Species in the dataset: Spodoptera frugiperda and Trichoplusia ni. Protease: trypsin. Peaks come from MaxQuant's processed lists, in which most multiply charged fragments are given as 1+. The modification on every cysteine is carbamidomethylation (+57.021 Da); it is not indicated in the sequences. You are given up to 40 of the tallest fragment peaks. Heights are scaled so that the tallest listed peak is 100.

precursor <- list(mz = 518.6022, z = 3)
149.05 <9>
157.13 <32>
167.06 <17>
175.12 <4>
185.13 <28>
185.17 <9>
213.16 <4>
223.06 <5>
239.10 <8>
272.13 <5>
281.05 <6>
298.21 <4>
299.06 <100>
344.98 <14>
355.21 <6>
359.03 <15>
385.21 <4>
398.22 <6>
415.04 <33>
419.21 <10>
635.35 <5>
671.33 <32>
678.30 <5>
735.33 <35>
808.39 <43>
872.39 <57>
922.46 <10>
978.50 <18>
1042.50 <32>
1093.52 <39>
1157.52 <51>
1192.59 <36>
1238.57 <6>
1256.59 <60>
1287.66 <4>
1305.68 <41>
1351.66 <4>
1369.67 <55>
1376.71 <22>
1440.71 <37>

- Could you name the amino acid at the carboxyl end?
  Arginine, R.

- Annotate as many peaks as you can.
  175.12: y1 +R
419.21: y3 +PM[+15.9949]
735.33: y6 +GMQ
872.39: y7 +H
1042.50: y9 +GL
1157.52: y10 +D
1256.59: y11 +V
1369.67: y12 +I
1440.71: y13 +A
185.13: b2 +LA
298.21: b3 +I
355.21: y3-CH4SO
671.33: y6-CH4SO
808.39: y7-CH4SO
978.50: y9-CH4SO
1093.52: y10-CH4SO
1192.59: y11-CH4SO
1238.57: y11-H2O
1305.68: y12-CH4SO
1351.66: y12-H2O
1376.71: y13-CH4SO
157.13: a2
185.17: internal IV-CO
213.16: internal IV
272.13: internal VDG
385.21: internal IVDG

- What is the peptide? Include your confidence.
  LAIVDGLHGMQPM[+15.9949]R (fairly confident, 90%); or LAIVDGLHGM[+15.9949]QPMR (doubtful, 5%)
The peaks do not settle the modification site.

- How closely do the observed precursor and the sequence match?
  Calculated m/z: 518.6024; error: -0.4 ppm.